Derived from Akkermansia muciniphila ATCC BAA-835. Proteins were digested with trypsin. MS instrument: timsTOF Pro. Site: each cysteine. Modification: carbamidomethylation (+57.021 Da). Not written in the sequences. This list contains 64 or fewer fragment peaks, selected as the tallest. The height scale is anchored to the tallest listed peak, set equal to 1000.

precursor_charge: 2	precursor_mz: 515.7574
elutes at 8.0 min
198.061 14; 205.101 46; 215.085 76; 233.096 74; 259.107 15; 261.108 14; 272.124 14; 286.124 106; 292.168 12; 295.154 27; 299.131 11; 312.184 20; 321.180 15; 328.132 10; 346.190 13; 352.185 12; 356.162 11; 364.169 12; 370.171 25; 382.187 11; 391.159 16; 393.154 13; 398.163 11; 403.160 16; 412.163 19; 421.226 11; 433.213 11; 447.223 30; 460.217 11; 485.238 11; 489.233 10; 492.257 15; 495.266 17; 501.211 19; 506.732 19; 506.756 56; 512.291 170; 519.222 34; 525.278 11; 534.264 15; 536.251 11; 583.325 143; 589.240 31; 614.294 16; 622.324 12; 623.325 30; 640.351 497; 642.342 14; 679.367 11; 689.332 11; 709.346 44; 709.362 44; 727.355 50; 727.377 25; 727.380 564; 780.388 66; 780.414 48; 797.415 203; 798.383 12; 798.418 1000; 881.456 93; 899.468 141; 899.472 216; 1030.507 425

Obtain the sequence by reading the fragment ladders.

The precursor's neutral mass is 1029.500 Da, given m/z 515.7574 and charge 2+.

y fragments, read from the C-terminus, starting with one water and one proton (19.018):
y ion 512.291: +493.273 = an unassigned stretch
y ion 583.325: +71.034 = A
y ion 640.351: +57.026 = G
y ion 727.380: +87.029 = S
y ion 798.418: +71.038 = A
y ion 899.468: +101.050 = T
Beyond the last y ion, up to the whole peptide (MH+): 131.04 = M

b series, read from the N-terminus, beginning at a proton (1.007):
b2 233.096: +232.089 = a gap that could be M + T
b4 391.159: +158.063 = a gap that could be A + S, or G + T
b ion 519.222: +128.063 = a gap that could be Q, or A + G
Taking water and the last b ion from MH+ leaves 493.27 = an unassigned stretch

These singly charged ions give only part of the sequence: MTASGA[493.273 Da].

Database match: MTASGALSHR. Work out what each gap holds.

LSHR weighs 493.276, for the gap of 493.273.
Total: 1029.503 Da calculated, 1029.500 Da from the precursor.

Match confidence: 0.99
Annotation: 798.418: y8, 727.380: y7, 640.351: y6, 1030.507: parent, 512.291: y4, 583.325: y5, 899.468: y9, 286.124: b3-H2O, 881.456: y9-H2O, 215.085: b2-H2O, 233.096: b2, 506.756: parent-H2O^2+, 780.414: y8-H2O, 205.101: a2, 709.362: y7-H2O, 519.222: b6, 623.325: y6-NH3, 295.154: y2-NH3, 501.211: b6-H2O, 495.266: y4-NH3, 391.159: b4, 614.294: b7-H2O, 292.168: y5^2+, 382.187: y3-NH3